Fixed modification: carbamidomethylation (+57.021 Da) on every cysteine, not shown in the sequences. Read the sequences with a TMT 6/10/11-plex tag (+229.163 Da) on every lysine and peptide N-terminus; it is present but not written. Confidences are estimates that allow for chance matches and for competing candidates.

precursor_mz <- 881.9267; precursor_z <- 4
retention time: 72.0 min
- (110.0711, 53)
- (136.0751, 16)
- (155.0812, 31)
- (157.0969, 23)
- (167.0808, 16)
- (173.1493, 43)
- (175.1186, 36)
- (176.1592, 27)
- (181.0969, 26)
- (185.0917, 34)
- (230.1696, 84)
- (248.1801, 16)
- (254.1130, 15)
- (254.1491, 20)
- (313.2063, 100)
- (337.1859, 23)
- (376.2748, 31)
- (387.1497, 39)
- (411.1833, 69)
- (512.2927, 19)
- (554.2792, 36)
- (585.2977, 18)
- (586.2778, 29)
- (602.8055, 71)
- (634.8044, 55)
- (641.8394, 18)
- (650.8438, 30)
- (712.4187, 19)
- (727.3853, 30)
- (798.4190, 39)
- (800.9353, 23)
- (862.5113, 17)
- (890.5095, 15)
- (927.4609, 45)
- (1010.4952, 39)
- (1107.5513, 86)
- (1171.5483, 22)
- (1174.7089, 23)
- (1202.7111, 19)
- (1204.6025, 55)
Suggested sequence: T[+79.9663]PPRDLPTIPGVTSPSSDEPPM[+15.9949]EASQSHLR
How sure: strong
Elemental formula: C144[13C]4H240N40[15N]O54PS
Calculated monoisotopic mass: 3523.6857 Da
Mass error: -2.3 ppm
Matched intensity: 65%
Cleavages seen: 9 of 29
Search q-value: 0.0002
Source protein: Eukaryotic translation initiation factor 4E-binding protein 1 (EIF4EBP1, Q13541)
Organism: Homo sapiens
Explained peaks:
- (110.0711, 53) immonium H
- (136.0751, 16) ?
- (155.0812, 31) ?
- (157.0969, 23) ?
- (167.0808, 16) ?
- (173.1493, 43) ?
- (175.1186, 36) y1
- (176.1592, 27) ?
- (181.0969, 26) ?
- (185.0917, 34) ?
- (230.1696, 84) intact tag
- (248.1801, 16) ?
- (254.1130, 15) ?
- (254.1491, 20) int. PGV
- (313.2063, 100) ?
- (337.1859, 23) ?
- (376.2748, 31) ?
- (387.1497, 39) int. PSSD
- (411.1833, 69) b1
- (512.2927, 19) y4
- (554.2792, 36) y10-CH4SO++
- (585.2977, 18) b8-H2O++
- (586.2778, 29) y10++
- (602.8055, 71) y11-CH4SO++
- (634.8044, 55) y11++
- (641.8394, 18) b9-H2O++
- (650.8438, 30) b9++
- (712.4187, 19) ?
- (727.3853, 30) y6
- (798.4190, 39) y7
- (800.9353, 23) ?
- (862.5113, 17) ?
- (890.5095, 15) ?
- (927.4609, 45) y8
- (1010.4952, 39) y9-CH4SO
- (1107.5513, 86) y10-CH4SO
- (1171.5483, 22) y10
- (1174.7089, 23) ?
- (1202.7111, 19) b9-H3PO4
- (1204.6025, 55) y11-CH4SO

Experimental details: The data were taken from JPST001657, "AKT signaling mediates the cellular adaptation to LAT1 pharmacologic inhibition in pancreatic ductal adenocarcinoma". Sample species: Homo sapiens. Digestion protease: trypsin. The experiment used Q Exactive as its mass spectrometer.